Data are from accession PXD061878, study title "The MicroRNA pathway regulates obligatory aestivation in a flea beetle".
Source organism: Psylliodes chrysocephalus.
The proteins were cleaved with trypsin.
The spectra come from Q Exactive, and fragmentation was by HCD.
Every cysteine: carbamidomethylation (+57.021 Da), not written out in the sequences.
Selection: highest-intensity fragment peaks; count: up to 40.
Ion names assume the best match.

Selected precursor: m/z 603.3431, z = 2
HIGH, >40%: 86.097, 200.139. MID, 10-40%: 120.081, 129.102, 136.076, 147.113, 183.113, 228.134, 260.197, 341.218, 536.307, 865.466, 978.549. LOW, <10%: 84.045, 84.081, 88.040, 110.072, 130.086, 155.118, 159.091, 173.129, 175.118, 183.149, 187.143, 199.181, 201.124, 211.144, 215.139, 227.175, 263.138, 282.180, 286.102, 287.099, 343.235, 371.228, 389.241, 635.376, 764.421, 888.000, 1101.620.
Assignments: 147.11: y1, 260.20: y2, 389.24: y3, 536.31: y4, 635.38: y5, 764.42: y6, 865.47: y7, 978.55: y8, 228.13: b2, 341.22: b3, 129.10: y1-H2O, 130.09: y1-NH3, 371.23: y3-H2O, 200.14: a2, 187.14: internal LT-CO, 199.18: internal LL-CO, 215.14: internal LT, 227.18: internal LL, 84.05: imm. E-H2O, 84.08: imm. K-NH3, 86.10: imm. L/I, 120.08: imm. F
Peptide candidates:
1) NLLTEVFELK: 99%
Modified residues: none; Molecular formula: C56H92N12O17; Calculated monoisotopic mass: 1204.6703 Da; Precursor mass error: +1.1 ppm; Backbone bonds with an ion: 8 of 9; From protein: THO complex subunit 5 (PSYICH_LOCUS7443, A0A9P0CW74); Taxon: Psylliodes chrysocephalus; Stretches of unproven order: N1-L2